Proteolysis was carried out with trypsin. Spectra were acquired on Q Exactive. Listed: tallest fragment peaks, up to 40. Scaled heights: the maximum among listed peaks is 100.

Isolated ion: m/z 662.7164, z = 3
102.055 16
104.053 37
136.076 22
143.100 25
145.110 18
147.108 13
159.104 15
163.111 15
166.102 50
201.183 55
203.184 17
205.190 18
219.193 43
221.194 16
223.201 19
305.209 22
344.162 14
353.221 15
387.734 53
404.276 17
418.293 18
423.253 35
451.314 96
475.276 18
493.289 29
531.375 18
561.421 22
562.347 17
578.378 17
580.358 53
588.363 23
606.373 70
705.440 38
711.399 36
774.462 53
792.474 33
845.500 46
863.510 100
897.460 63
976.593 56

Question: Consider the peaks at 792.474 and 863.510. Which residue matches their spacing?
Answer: The gap comes to 71.036. The residue that fits is alanine (A), residue mass 71.037.

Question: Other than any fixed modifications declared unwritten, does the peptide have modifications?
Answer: Affirmative: an iTRAQ 8-plex tag on the N-terminus and an iTRAQ 8-plex tag on K13.

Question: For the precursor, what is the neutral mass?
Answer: 1985.127 Da, found by subtracting 1.00728 from the m/z and multiplying the difference by 3.

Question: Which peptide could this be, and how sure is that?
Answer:
1. (+304.21)-SSLLSALLAEMDK(+304.21), probability 0.99

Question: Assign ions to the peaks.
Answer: y1 = 451.314 | y5 = 897.460 | b4 = 705.440 | b5 = 792.474 | b6 = 863.510 | b7 = 976.593 | b5-H2O = 774.462 | b6-H2O = 845.500 | imm. E = 102.055 | imm. M = 104.053 | cleaved tag = 305.209